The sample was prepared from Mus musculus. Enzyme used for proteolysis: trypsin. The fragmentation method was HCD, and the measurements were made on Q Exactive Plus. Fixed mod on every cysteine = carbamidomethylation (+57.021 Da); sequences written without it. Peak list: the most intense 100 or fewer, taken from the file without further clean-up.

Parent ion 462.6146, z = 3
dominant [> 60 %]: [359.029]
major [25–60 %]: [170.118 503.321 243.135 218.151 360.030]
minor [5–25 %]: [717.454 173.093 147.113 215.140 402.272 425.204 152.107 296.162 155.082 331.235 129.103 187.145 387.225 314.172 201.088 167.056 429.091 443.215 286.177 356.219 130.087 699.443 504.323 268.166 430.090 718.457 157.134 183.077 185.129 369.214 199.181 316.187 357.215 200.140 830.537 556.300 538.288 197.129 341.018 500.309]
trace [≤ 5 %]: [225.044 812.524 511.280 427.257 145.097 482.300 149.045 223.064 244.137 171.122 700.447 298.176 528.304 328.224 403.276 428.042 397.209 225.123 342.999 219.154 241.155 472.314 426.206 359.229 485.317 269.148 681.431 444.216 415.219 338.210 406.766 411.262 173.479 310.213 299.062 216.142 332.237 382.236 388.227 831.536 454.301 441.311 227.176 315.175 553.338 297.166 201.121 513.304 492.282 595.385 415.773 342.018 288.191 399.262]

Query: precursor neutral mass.
It is 1384.822 Da, since (m/z − 1.00728) × 3 gives that value.

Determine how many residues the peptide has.
Length: 12 residues.

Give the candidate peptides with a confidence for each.
1. EALELLK[hydroxyisobutyryl]TAIAK (90%)

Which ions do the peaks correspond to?
y1-H2O = 129.103, y1-NH3 = 130.087, y1 = 147.113, a2 = 173.093, b2-H2O = 183.077, y2-H2O = 200.140, b2 = 201.088, y2-NH3 = 201.121, y2 = 218.151, y2 iso1 = 219.154, a3 = 286.177, b3-H2O = 296.162, b3-H2O iso1 = 297.166, b3 = 314.172, b3 iso1 = 315.175, y3 = 331.235, y3 iso1 = 332.237, internal-LEL-H2O = 338.210, internal-LEL = 356.219, internal-TAIA = 357.215, y6 2+ = 359.229, internal-K[hydroxyisobutyryl]TA-H2O = 369.214, internal-K[hydroxyisobutyryl]TA = 387.225, internal-K[hydroxyisobutyryl]TA iso1 = 388.227, y4 = 402.272, y4 iso1 = 403.276, y7-H2O 2+ = 406.766, a4 = 415.219, y7 2+ = 415.773, b4-H2O = 425.204, b4-H2O iso1 = 426.206, internal-ALEL = 427.257, internal-LLK[hydroxyisobutyryl] = 441.311, b4 = 443.215, b4 iso1 = 444.216, y8 2+ = 472.314, internal-LK[hydroxyisobutyryl]TA = 500.309, y5 = 503.321, y5 iso1 = 504.323, b9 2+ = 528.304, b5-H2O = 538.288, b5 = 556.300, y6-H2O = 699.443, y6-H2O iso1 = 700.447, y6 = 717.454, y6 iso1 = 718.457, y7-H2O = 812.524, y7 = 830.537, y7 iso1 = 831.536

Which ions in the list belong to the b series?
b2, b3, b4, b5 and b9.